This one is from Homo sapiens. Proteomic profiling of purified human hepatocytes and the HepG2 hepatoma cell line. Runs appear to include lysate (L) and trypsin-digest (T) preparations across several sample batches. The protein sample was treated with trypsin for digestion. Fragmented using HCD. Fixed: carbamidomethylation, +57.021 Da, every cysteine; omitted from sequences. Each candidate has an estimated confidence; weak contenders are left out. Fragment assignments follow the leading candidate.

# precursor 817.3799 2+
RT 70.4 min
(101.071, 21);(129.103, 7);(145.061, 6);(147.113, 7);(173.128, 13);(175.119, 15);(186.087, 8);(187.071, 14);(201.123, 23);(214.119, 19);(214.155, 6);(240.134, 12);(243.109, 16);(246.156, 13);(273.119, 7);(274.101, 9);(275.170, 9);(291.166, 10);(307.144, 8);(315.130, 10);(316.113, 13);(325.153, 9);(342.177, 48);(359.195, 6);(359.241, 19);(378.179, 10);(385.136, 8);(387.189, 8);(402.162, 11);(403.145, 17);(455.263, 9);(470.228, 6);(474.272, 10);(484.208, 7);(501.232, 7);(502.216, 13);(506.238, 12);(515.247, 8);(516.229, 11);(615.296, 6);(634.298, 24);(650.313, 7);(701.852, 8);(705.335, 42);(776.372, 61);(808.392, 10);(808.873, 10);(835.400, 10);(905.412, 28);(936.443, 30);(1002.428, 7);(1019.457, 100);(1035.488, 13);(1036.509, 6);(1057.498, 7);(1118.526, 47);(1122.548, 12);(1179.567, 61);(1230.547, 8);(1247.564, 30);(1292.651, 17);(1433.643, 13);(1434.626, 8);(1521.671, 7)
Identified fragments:
175.119 → y1
246.156 → y2
359.241 → y3
474.272 → y4
634.298 → y5
705.335 → y6
776.372 → y7
905.412 → y8
1019.457 → y9
1118.526 → y10
1247.564 → y11
1433.643 → y13
201.123 → b2
387.189 → b4
516.229 → b5
615.296 → b6
1002.428 → y9-NH3
501.232 → y9-H2O++
1230.547 → y11-NH3
240.134 → b3-H2O
173.128 → a2
359.195 → a4
808.873 → prec-NH3++
145.061 → internal SG
187.071 → internal GQ[Deamidated]
214.119 → internal VN
274.101 → internal SGQ[Deamidated]
315.130 → internal NEA
316.113 → internal GQ[Deamidated]E
403.145 → internal SGQ[Deamidated]E
What it could be:
* ISGQ[Deamidated]EVNEAACDIAR: 0.99
Mods: deamidation on Q4; Elemental formula: C65H108N20O27S; Precursor mass error: +2.4 ppm; Protein's organism: Homo sapiens; Neutral mass: 1632.745 Da